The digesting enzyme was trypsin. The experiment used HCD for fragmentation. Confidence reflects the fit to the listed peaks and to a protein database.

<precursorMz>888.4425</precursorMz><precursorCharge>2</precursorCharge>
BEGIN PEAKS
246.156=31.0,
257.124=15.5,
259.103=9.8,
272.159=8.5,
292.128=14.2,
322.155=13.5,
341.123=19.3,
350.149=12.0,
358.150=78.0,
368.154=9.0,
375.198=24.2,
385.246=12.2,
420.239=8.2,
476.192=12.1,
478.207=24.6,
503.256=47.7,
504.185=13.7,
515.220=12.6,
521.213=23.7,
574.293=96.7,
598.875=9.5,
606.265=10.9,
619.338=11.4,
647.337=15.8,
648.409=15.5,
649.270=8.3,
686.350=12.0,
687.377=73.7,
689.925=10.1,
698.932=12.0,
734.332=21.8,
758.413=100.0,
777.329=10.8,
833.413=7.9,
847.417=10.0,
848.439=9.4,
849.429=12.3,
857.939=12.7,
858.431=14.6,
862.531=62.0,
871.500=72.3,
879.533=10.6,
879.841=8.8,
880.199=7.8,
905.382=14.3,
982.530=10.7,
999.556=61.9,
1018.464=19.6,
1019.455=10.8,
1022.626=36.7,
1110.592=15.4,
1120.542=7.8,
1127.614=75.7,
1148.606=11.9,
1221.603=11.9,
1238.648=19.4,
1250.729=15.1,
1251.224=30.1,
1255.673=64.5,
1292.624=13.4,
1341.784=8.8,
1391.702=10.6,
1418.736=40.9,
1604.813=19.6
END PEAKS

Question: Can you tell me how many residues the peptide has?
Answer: 14 residues in total.

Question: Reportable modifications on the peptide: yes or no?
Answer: Yes, it carries carbamylation on the N-terminus.

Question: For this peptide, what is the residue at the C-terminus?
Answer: R (arginine).

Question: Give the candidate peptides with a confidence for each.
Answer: [Carbamyl]-QWYQQQLALAQEAR 99%

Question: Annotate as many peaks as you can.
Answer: 246.156 = y2 | 257.124 = internal QQ | 292.128 = internal YQ | 322.155 = internal WY-28 | 341.123 = b2-17 | 350.149 = internal WY | 358.150 = b2 | 375.198 = y3 | 478.207 = internal WYQ | 503.256 = y4 | 504.185 = b3-17 | 521.213 = b3 | 574.293 = y5 | 606.265 = internal WYQQ | 619.338 = y11-18^2+ | 649.270 = b4 | 687.377 = y6 | 758.413 = y7 | 777.329 = b5 | 871.500 = y8 | 905.382 = b6 | 982.530 = y9-17 | 999.556 = y9 | 1018.464 = b7 | 1110.592 = y10-17 | 1127.614 = y10 | 1238.648 = y11-17 | 1255.673 = y11 | 1418.736 = y12 | 1604.813 = y13

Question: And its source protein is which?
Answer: Golgin subfamily A member 3 (GOLGA3, Q08378), residues 576 to 589.

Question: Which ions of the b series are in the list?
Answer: b2, b3, b4, b5, b6 and b7.